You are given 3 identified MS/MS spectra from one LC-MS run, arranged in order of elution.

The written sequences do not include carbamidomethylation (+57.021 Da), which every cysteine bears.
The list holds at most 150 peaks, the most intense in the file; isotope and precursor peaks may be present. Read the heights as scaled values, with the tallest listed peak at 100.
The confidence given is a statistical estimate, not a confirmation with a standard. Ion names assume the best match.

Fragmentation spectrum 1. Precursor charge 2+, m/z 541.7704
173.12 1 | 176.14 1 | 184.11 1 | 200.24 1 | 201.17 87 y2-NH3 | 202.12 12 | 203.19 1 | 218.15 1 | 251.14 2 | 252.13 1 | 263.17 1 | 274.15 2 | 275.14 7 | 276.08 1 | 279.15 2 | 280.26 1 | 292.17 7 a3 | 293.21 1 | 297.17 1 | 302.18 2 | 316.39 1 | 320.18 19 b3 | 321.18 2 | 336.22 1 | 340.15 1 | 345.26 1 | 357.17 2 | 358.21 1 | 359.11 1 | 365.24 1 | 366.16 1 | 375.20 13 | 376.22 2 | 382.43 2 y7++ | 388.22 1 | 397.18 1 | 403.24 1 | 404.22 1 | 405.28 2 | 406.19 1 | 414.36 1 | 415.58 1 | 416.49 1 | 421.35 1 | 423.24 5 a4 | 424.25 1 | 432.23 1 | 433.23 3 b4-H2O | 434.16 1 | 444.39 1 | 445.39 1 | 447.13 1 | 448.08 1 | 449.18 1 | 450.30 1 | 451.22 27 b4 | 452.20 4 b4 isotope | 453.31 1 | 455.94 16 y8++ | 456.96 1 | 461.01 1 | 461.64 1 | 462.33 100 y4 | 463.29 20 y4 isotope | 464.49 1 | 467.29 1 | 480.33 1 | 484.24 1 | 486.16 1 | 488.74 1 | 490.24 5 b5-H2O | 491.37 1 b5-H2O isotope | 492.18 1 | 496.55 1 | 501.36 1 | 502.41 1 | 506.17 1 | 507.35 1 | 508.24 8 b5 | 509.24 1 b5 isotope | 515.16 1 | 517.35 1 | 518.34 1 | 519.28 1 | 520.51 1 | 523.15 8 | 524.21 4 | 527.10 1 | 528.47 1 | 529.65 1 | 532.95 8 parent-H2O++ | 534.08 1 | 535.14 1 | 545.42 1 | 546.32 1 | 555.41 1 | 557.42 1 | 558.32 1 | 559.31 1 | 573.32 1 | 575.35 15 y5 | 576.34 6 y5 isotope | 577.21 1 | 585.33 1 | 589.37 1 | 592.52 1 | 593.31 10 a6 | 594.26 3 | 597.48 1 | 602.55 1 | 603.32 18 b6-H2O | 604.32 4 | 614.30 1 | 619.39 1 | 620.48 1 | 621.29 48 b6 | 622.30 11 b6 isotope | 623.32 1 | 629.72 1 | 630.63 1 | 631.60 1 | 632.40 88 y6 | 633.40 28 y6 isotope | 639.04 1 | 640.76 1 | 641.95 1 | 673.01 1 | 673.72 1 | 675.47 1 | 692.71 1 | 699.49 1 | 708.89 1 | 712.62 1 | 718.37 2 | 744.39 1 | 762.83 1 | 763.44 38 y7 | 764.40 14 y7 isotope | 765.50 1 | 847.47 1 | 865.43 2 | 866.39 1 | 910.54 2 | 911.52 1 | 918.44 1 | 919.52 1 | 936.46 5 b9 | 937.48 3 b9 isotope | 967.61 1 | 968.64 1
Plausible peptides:
- N(+0.98)GFMGIPFAK | 99%

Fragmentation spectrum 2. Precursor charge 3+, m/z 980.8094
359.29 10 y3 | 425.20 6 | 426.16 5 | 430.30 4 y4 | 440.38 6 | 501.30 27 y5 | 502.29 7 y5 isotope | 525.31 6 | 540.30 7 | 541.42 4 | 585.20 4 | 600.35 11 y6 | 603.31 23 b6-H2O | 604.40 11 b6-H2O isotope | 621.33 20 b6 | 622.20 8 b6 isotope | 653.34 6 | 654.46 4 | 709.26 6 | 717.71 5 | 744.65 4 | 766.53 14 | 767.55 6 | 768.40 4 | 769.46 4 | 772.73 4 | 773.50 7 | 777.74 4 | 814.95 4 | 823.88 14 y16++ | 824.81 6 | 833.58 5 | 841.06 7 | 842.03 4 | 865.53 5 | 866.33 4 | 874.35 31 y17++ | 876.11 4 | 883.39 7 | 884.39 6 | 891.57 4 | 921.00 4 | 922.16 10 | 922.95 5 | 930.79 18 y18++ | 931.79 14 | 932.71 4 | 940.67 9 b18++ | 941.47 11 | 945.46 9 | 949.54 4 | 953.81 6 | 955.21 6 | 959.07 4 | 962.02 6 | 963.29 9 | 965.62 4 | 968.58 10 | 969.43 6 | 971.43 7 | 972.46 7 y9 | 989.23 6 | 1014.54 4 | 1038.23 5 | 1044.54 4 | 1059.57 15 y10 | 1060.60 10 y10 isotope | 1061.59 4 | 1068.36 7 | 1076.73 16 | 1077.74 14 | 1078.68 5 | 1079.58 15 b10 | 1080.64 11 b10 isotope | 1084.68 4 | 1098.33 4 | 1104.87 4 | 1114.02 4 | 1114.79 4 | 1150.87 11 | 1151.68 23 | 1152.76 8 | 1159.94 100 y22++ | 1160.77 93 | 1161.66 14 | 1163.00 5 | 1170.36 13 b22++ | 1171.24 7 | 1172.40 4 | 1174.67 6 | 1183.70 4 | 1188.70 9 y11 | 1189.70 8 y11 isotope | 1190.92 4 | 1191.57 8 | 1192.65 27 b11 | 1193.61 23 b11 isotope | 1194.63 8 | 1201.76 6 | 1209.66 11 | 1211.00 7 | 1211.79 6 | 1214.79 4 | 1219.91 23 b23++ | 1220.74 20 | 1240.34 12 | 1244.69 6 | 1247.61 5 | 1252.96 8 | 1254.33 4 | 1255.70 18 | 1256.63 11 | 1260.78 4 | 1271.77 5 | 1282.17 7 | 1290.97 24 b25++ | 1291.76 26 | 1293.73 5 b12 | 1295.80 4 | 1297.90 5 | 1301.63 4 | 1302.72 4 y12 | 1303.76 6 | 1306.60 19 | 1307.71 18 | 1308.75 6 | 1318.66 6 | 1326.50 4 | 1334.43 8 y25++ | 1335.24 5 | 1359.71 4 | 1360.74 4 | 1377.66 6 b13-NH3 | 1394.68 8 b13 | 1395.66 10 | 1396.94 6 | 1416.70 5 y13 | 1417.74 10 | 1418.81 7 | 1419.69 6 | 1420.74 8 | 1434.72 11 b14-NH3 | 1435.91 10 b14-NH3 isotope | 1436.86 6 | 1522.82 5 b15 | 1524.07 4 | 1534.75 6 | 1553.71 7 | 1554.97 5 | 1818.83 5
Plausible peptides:
- N(+0.98)GVYSVPFDVLTTGANNESCVLVAADPK isolated at M+2 | 85%
- anything else | 15%

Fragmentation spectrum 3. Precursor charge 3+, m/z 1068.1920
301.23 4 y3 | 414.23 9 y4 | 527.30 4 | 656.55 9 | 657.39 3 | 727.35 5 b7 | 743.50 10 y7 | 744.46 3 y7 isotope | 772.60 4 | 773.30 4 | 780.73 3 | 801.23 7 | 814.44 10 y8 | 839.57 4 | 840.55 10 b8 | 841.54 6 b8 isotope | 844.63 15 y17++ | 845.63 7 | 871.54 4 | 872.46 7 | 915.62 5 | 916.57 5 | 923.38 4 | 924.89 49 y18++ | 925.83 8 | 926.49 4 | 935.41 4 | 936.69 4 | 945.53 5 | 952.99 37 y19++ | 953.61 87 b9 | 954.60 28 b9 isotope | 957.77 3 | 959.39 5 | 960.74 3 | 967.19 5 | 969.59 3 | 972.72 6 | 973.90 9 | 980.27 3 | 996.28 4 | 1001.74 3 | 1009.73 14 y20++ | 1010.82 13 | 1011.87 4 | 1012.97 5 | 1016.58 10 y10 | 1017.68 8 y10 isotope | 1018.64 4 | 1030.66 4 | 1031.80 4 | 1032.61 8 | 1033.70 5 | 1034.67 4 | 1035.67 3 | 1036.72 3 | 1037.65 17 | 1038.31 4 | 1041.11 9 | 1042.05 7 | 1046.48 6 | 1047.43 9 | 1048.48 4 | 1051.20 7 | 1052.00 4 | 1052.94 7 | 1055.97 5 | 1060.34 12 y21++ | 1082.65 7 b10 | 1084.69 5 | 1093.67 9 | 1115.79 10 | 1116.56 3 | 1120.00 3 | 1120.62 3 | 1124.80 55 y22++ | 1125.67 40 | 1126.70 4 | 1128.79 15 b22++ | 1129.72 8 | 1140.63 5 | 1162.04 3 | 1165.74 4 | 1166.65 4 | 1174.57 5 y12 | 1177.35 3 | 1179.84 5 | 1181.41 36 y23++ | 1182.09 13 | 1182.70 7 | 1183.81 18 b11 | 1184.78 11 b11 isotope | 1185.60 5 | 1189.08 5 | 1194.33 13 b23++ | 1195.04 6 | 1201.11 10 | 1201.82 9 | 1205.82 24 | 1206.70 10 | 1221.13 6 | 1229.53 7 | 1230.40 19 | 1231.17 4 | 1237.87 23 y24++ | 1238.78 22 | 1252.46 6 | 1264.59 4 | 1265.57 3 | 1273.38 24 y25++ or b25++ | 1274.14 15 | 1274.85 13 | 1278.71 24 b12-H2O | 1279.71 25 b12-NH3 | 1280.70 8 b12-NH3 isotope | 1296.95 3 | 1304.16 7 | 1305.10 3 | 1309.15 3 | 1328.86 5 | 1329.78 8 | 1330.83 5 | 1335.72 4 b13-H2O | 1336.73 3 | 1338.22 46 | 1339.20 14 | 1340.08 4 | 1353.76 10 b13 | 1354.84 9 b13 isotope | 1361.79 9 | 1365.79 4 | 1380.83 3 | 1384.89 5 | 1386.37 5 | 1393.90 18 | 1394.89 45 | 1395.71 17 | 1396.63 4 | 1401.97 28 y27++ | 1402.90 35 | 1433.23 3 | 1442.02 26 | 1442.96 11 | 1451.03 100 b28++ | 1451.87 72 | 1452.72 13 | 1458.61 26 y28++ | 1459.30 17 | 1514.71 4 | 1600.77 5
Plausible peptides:
- DGIIQEALIETIGCSGMTHSAAMASEILPGK isolated at M+2 | 95%

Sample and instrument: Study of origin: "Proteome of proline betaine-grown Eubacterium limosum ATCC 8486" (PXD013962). Origin (species): Eubacterium limosum. The sample: strain: ATCC 8486; material: cells; medium: defined medium with 50 mM proline betaine; treatment: growth substrate proline betaine. Cleavage enzyme: trypsin. For these measurements the instrument was Orbitrap Fusion. Fragments were measured at unit resolution, so match them within 0.5 m/z.